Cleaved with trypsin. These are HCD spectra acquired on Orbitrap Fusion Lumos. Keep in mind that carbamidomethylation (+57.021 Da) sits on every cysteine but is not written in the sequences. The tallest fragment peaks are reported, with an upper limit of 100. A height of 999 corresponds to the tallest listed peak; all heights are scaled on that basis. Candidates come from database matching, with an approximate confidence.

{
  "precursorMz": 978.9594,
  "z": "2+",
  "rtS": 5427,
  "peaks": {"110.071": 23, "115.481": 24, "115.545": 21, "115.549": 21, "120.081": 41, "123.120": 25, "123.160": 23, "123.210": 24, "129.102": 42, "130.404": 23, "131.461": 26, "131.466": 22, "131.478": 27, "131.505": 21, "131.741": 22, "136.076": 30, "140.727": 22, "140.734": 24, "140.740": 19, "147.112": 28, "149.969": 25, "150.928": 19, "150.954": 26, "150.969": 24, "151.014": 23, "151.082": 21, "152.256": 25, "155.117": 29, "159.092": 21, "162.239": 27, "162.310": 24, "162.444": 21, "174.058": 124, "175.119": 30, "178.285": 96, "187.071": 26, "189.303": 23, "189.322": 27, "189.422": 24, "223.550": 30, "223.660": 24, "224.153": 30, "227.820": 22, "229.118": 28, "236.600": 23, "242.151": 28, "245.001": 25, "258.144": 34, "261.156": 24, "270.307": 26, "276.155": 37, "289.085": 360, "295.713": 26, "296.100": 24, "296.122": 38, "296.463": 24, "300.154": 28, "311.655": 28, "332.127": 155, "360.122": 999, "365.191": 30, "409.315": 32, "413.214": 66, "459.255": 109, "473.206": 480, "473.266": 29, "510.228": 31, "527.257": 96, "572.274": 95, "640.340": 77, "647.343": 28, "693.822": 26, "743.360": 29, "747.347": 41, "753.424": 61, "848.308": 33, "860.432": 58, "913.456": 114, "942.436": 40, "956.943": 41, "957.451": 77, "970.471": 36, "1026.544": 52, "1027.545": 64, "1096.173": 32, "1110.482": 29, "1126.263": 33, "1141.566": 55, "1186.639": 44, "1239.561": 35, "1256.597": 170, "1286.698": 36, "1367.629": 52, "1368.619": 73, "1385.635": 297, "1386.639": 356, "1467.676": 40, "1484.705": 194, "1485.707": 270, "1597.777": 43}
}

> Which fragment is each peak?
m/z 147.11: y_1
m/z 276.16: y_2
m/z 413.21: y_3
m/z 527.26: y_4
m/z 640.34: y_5
m/z 753.42: y_6
m/z 913.46: y_7
m/z 1026.54: y_8
m/z 1141.57: y_9
m/z 1256.60: y_10
m/z 1385.64: y_11
m/z 1484.71: y_12
m/z 1597.78: y_13
m/z 174.06: b_1
m/z 289.09: b_2
m/z 360.12: b_3
m/z 473.21: b_4
m/z 572.27: b_5
m/z 129.10: y_1-H2O
m/z 258.14: y_2-H2O
m/z 510.23: y_4-NH3
m/z 1239.56: y_10-NH3
m/z 1367.63: y_11-H2O
m/z 1368.62: y_11-NH3
m/z 1467.68: y_12-NH3
m/z 332.13: a_3
m/z 187.07: int. DA
m/z 229.12: int. VE
m/z 300.15: int. DAL
m/z 365.19: int. LNH
m/z 110.07: imm. H
m/z 1027.55: y_8 13C
m/z 1386.64: y_11 13C
m/z 1485.71: y_12 13C

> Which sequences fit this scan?
1. [+42.0106]-MDALVEDDICILNHEK (prob. 99%)

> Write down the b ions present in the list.
b1, b2, b3, b4 and b5.

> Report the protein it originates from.
5-azacytidine-induced protein 2 (AZI2, Q9H6S1), residues 1 to 16.

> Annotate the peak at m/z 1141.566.
That's y_9 at m/z 1141.566, in other words the last 9 residues (DICILNHEK), charge 1+.